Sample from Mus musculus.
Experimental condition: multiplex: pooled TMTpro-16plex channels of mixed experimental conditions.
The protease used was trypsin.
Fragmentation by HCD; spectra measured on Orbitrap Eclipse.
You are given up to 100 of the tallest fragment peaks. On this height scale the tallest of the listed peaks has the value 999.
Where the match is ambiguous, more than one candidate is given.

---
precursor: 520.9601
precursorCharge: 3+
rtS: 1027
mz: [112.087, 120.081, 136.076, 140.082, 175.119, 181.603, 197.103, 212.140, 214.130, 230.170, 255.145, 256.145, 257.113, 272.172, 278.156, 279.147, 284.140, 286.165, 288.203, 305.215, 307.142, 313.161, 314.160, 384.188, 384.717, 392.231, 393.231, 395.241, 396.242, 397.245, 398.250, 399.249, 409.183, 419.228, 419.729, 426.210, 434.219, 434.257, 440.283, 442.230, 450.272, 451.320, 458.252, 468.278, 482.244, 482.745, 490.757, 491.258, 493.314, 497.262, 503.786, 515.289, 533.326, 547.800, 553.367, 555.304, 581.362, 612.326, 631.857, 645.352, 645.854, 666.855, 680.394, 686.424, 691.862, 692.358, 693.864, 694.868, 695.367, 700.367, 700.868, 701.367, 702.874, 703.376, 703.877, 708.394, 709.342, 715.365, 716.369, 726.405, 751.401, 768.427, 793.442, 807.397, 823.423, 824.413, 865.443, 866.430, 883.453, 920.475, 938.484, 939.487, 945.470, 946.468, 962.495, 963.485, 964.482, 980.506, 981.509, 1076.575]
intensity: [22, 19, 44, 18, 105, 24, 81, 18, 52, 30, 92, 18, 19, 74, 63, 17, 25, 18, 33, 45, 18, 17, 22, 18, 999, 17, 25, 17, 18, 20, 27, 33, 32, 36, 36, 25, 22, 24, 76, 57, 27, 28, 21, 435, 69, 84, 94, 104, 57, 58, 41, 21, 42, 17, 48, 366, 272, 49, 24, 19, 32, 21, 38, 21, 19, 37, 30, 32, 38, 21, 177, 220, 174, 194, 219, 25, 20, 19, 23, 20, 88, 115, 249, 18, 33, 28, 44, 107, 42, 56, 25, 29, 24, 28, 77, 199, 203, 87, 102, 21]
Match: (+304.21)-YIPN(+0.98)GRPWPR, secure, 99%
Modified residues: a TMTpro tag on the N-terminus and deamidation on N4 | Molecular formula: C67[13C]7H110N18[15N]2O17 | Precursor mass error: +3.3 ppm | Matched intensity: 63% | Organism: Mus musculus | Residues whose order the peaks leave open: G5-R6
Fragment assignments:
- 175.12: y1+
- 272.17: y2+
- 458.25: y3+
- 555.30: y4+
- 278.16: y4++
- 768.43: y6+
- 384.72: y6++
- 883.45: y7+
- 442.23: y7++
- 980.51: y8+
- 490.76: y8++
- 468.28: b1+
- 581.36: b2+
- 793.44: b4+
- 503.79: b6++
- 645.35: b8++
- 255.15: y2-NH3+
- 751.40: y6-NH3+
- 866.43: y7-NH3+
- 963.49: y8-NH3+
- 482.24: y8-NH3++
- 440.28: a1+
- 553.37: a2+
- 214.13: GR internal
- 256.15: PW-CO internal
- 284.14: PW internal
- 426.21: PN(+0.98)GR internal
- 497.26: GRPW internal
- 709.34: PN(+0.98)GRPW internal
- 112.09: imm. R-NH3
- 136.08: imm. Y
- 305.22: tag ion
- 482.75: y8-NH3++ 13C
- 491.26: y8++ 13C
- 964.48: y8-NH3+ 13C
- 981.51: y8+ 13C